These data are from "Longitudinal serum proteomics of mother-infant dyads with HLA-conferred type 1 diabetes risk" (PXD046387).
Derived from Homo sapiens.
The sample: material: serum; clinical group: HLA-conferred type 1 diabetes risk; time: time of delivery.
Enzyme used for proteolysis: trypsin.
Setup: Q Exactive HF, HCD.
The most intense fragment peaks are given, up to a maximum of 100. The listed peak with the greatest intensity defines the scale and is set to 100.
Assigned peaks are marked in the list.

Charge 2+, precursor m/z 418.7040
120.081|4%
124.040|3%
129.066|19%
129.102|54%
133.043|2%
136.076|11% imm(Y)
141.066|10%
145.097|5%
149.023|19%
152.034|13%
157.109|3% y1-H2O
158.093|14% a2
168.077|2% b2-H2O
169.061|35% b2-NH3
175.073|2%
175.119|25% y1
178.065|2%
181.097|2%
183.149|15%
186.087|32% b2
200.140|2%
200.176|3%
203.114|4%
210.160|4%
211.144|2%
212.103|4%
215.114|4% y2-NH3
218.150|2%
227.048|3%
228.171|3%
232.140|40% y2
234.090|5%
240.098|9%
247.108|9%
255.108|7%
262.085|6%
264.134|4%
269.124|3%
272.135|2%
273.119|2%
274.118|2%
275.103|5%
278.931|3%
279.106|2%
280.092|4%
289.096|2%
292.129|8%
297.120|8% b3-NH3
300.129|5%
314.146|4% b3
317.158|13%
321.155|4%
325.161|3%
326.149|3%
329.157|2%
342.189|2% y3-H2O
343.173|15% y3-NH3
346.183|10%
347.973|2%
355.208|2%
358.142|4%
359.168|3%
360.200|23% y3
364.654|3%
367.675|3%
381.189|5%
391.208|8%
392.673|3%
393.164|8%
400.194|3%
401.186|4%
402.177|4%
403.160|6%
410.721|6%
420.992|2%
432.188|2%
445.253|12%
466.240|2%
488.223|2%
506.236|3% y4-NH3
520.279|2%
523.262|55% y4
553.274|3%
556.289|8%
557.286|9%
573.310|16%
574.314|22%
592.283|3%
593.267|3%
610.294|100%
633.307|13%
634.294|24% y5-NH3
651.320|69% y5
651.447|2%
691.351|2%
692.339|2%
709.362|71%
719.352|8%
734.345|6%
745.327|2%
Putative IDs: {"GQQYQGR": "98%"}
Modifications: none | Precursor mass error: -0.3 ppm | Matched intensity: 36% | Cleavages seen: 5 of 6 | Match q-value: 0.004 | From protein: Prothrombin (F2, P00734) | Location: 218-224 | Observed mass: 835.393 Da | Stretches of unproven order: G1-Q2
Further peaks fit a co-eluting peptide: KVGSQYR [z=2] - 228.171 (b2), 466.240 (y3), 553.274 (y4), 610.294 (y5), 709.362 (y6)